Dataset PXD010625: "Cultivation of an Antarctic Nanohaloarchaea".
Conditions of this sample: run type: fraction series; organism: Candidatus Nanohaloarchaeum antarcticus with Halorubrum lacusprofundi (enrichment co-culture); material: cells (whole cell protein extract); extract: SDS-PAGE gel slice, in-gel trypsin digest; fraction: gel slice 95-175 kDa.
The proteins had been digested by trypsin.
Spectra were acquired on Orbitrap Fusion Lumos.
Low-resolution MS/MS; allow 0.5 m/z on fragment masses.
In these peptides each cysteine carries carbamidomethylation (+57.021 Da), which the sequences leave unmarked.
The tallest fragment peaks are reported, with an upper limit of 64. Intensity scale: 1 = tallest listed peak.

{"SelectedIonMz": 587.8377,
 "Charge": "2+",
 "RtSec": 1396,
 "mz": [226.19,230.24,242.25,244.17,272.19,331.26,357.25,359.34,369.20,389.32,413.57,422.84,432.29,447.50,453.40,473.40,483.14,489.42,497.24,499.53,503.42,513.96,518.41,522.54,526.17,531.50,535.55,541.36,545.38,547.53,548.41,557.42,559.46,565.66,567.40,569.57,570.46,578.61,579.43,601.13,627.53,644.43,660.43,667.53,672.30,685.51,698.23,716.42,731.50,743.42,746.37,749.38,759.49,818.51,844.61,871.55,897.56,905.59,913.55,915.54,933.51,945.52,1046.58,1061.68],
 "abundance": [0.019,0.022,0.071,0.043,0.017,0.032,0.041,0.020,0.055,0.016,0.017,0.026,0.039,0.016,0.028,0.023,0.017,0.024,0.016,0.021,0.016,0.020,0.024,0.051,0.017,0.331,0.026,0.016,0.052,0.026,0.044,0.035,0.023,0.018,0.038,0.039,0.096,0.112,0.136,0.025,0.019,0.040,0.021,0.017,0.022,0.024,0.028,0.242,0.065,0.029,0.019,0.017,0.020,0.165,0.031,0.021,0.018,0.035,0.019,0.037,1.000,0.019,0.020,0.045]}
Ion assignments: 242.25 = b2 | 244.17 = y2 | 331.26 = y3 | 357.25 = b3 | 432.29 = y4 | 531.50 = y10++ | 545.38 = y5 | 578.61 = precursor-H2O++ | 644.43 = y6 | 731.50 = y7 | 743.42 = b7 | 818.51 = y8 | 844.61 = b8 | 913.55 = b9-H2O | 915.54 = y9-H2O | 933.51 = y9 | 1061.68 = y10
First choice: LKDSSVITSPK
Confidence: very strong, 99%
Modified residues: none; Molecular formula: C51H91N13O18; Precursor mass error: +0.3 ppm; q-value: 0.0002